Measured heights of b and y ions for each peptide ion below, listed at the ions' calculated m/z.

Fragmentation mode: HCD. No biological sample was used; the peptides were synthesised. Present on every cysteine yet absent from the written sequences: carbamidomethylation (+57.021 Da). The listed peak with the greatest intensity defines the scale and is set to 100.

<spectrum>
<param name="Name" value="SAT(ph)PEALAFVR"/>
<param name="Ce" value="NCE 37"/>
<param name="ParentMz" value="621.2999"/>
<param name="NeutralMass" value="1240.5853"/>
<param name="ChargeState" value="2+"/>
<mz>159.076 175.119 274.187 340.090 421.256 451.758 492.293 605.377 676.414 805.457 902.509</mz>
<i>12.0 14.0 5.0 15.0 12.0 19.0 31.0 33.0 79.0 43.0 100.0</i>
<ann>"b2+" "y1+" "y2+" "b3+" "y3+" "y8++" "y4+" "y5+" "y6+" "y7+" "y8+"</ann>
</spectrum>

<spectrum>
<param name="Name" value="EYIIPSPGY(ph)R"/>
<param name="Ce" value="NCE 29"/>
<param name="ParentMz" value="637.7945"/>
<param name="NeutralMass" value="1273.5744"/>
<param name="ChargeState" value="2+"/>
<mz>175.119 293.113 378.657 406.197 435.199 572.223 659.255 756.308 869.392 982.476</mz>
<i>6.0 33.0 14.0 30.0 3.0 6.0 6.0 100.0 15.0 5.0</i>
<ann>"y1+" "b2+" "y6++" "b3+" "y7++" "y4+" "y5+" "y6+" "y7+" "y8+"</ann>
</spectrum>

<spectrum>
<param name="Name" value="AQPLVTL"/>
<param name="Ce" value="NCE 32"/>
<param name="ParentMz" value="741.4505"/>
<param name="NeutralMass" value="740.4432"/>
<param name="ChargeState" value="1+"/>
<mz>200.103 233.150 297.156 332.218 410.240 509.308 542.355 610.356</mz>
<i>60.0 10.0 26.0 15.0 39.0 24.0 100.0 21.0</i>
<ann>"b2+" "y2+" "b3+" "y3+" "b4+" "b5+" "y5+" "b6+"</ann>
</spectrum>

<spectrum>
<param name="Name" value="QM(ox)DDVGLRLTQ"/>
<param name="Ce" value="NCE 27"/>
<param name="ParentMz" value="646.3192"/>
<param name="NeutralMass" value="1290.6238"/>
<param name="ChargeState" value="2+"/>
<mz>147.076 248.124 276.101 361.208 391.128 393.745 466.219 506.155 517.309 522.761 573.285 582.290 605.224 630.393 687.415 786.483 901.510 1016.537 1044.514 1145.562 1163.573</mz>
<i>55.0 42.0 22.0 7.0 3.0 2.0 1.0 4.0 35.0 2.0 9.0 2.0 3.0 13.0 100.0 20.0 10.0 27.0 2.0 2.0 2.0</i>
<ann>"y1+" "y2+" "b2+" "y3+" "b3+" "y7++" "b8++" "b4+" "y4+" "b9++" "b10++" "y10++" "b5+" "y5+" "y6+" "y7+" "y8+" "y9+" "b9+" "b10+" "y10+"</ann>
</spectrum>

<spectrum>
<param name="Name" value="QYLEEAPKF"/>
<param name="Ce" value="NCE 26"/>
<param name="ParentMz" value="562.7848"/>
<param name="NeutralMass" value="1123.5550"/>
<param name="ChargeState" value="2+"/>
<mz>166.086 292.129 294.181 360.682 391.234 405.213 417.224 462.271 480.245 498.755 534.256 591.314 663.298 720.356 734.336 831.388 833.440 959.483 996.504</mz>
<i>20.0 30.0 22.0 3.0 100.0 13.0 26.0 74.0 12.0 2.0 4.0 74.0 3.0 100.0 8.0 2.0 97.0 2.0 15.0</i>
<ann>"y1+" "b2+" "y2+" "y6++" "y3+" "b3+" "y7++" "y4+" "b8++" "y8++" "b4+" "y5+" "b5+" "y6+" "b6+" "b7+" "y7+" "b8+" "y8+"</ann>
</spectrum>

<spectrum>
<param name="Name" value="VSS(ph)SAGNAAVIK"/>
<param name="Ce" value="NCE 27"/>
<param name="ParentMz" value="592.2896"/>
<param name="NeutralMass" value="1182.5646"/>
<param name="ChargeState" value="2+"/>
<mz>147.113 187.108 260.197 354.106 359.265 372.224 415.740 430.302 501.340 512.175 542.755 615.382 672.404 743.441 754.277 825.314 830.473 924.382 997.471 1037.466 1084.503</mz>
<i>22.0 28.0 25.0 5.0 9.0 5.0 1.0 12.0 11.0 2.0 15.0 12.0 100.0 40.0 1.0 2.0 32.0 3.0 34.0 1.0 15.0</i>
<ann>"y1+" "b2+" "y2+" "b3+" "y3+" "y8++" "y9++" "y4+" "y5+" "b5+" "y11++" "y6+" "y7+" "y8+" "b8+" "b9+" "y9+" "b10+" "y10+" "b11+" "y11+"</ann>
</spectrum>

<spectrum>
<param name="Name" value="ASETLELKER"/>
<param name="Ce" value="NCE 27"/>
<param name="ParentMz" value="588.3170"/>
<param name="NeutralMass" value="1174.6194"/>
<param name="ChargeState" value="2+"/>
<mz>159.076 175.119 288.119 304.162 337.695 389.167 394.237 432.257 444.761 502.251 509.282 545.341 552.798 631.293 674.383 744.377 787.467 888.515 1001.515 1017.557 1104.589</mz>
<i>27.0 24.0 12.0 25.0 1.0 27.0 10.0 34.0 61.0 10.0 77.0 58.0 100.0 10.0 100.0 5.0 62.0 63.0 8.0 23.0 3.0</i>
<ann>"b2+" "y1+" "b3+" "y2+" "y5++" "b4+" "y6++" "y3+" "y7++" "b5+" "y8++" "y4+" "y9++" "b6+" "y5+" "b7+" "y6+" "y7+" "b9+" "y8+" "y9+"</ann>
</spectrum>

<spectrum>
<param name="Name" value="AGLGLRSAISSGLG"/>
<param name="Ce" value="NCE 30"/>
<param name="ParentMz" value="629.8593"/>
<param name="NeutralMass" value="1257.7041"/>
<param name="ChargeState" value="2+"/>
<mz>129.066 189.123 242.150 246.145 299.171 333.177 363.716 412.255 420.209 420.259 463.775 507.291 533.293 535.801 568.357 592.343 655.389 726.426 839.510 847.463 926.542 960.547 1013.574 1017.569 1070.595</mz>
<i>1.0 29.0 5.0 9.0 5.0 7.0 4.0 3.0 7.0 6.0 6.0 2.0 1.0 10.0 4.0 2.0 3.0 13.0 39.0 3.0 16.0 1.0 12.0 5.0 100.0</i>
<ann>"b2+" "y2+" "b3+" "y3+" "b4+" "y4+" "b8++" "b5+" "y5+" "b9++" "b10++" "b11++" "y6+" "b12++" "b6+" "b13++" "b7+" "b8+" "b9+" "y9+" "b10+" "y10+" "b11+" "y11+" "b12+"</ann>
</spectrum>

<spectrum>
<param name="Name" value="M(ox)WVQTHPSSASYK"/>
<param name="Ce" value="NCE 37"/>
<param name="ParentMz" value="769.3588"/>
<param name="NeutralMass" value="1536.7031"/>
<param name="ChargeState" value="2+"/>
<mz>147.113 310.176 334.122 397.208 433.190 468.245 555.277 642.309 739.362 876.421 977.469 1105.527 1204.596</mz>
<i>26.0 14.0 56.0 19.0 35.0 4.0 5.0 6.0 100.0 19.0 16.0 8.0 14.0</i>
<ann>"y1+" "y2+" "b2+" "y3+" "b3+" "y4+" "y5+" "y6+" "y7+" "y8+" "y9+" "y10+" "y11+"</ann>
</spectrum>